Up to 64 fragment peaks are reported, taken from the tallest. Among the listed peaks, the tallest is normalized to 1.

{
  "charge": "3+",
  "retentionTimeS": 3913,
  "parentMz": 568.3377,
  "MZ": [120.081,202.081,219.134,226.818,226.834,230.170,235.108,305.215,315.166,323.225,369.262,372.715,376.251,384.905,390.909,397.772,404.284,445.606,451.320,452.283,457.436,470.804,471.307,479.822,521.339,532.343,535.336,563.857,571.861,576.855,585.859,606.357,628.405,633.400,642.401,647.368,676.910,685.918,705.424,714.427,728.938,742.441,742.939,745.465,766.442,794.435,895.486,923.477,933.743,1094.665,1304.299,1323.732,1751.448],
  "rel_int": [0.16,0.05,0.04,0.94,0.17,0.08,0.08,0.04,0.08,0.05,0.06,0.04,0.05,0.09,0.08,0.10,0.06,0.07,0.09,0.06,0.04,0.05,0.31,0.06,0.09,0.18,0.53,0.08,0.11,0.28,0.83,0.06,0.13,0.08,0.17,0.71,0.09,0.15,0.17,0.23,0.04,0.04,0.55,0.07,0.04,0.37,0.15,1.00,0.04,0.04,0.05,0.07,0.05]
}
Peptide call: [TMTpro]-K[TMTpro]GFQTLSGGLS
Estimated confidence: 0.99
Alternatives: none found
Formula: C64[13C]14H129N15[15N]4O22
Calculated monoisotopic mass: 1701.9911 Da
Precursor mass error: +0.1 ppm
Backbone bonds with an ion: 9 of 10
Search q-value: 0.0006
Organism: Bdellovibrio bacteriovorus
Precursor neutral mass: 1701.991 Da
Assigned peaks: 120.081: imm(F); 202.081: int SGG; 219.134: y2; 305.215: tag ion; 315.166: y4-H2O; 369.262: b1++; 397.772: b2++; 471.307: b3++; 535.336: b4++; 576.855: b5-H2O++; 585.859: b5++; 633.400: b6-H2O++; 642.401: b6++; 676.910: b7-H2O++; 685.918: b7++; 705.424: b8-H2O++; 714.427: b8++; 742.939: b9++

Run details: Material from Bdellovibrio bacteriovorus HD100 was analysed. Sample details: strain: HD100 and K-12 MG1655; material: cell pellet; genotype: wild type; medium: Ca/HEPES buffer. Digestion enzyme: trypsin. MS used: Orbitrap Fusion Lumos.